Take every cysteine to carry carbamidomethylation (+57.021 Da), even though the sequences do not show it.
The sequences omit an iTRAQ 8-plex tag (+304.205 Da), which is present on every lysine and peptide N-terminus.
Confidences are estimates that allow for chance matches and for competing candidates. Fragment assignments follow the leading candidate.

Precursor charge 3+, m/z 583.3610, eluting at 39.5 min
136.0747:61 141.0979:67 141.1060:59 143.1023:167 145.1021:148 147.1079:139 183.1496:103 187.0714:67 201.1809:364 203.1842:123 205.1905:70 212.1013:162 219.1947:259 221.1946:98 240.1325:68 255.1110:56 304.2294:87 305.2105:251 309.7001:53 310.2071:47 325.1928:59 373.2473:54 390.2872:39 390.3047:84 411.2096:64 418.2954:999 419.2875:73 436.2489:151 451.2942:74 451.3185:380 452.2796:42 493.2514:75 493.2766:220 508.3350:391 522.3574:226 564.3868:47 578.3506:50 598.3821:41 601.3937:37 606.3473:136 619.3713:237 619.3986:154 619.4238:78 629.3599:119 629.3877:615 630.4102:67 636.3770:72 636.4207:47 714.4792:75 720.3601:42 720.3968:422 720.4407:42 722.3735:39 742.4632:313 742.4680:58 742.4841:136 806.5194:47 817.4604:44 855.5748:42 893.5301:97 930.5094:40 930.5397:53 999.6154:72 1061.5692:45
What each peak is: 305.2105 [cleaved tag], 390.3047 [a1], 418.2954 [b1], 451.3185 [y1], 508.3350 [y2], 601.3937 [a3], 619.3713 [y3-NH3], 629.3877 [b3], 714.4792 [a4], 742.4841 [b4], 806.5194 [y5], 855.5748 [b5], 893.5301 [y6], 999.6154 [b7]
Assignment: LPNLLSGLQGK
Match confidence: 99%
Alternative assignments: none
Modifications: only the fixed ones | Formula: C65[13C]14H138N20[15N]2O21 | Mass error: -11.7 ppm | Bonds covered: 8 of 10 | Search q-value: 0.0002 | Measured neutral mass: 1747.061 Da

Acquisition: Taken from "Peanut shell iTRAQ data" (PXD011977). The sample under study is from Arachis hypogaea. The sample: run type: fraction series; material: shell; extract: high-pH reversed-phase peptide fraction; itraq channels: mixed treatment conditions. Digestion: trypsin. For these measurements the instrument was TripleTOF 5600.